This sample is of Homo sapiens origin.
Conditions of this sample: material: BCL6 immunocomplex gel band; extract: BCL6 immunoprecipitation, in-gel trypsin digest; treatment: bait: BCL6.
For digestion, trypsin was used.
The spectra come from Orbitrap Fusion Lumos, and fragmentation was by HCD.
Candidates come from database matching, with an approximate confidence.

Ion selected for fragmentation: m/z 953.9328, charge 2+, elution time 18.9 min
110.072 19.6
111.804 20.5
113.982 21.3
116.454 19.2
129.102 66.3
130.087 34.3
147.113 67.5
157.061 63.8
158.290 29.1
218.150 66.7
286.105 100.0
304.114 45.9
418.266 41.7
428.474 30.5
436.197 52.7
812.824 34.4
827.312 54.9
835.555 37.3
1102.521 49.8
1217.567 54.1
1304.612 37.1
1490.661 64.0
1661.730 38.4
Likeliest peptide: SSELDASDSSSSSNLSLAK + a sodium ion in place of a proton (+21.982 Da) (site open)
Certainty: possible, 40%
Precursor neutral mass: 1905.851 Da
Explained peaks:
129.102: y1-H2O
130.087: y1-NH3
147.113: y1
157.061: b2-H2O
218.150: y2
286.105: b3-H2O
304.114: b3
418.266: y4
827.312: b8
1217.567: y12
1304.612: y13
1490.661: y15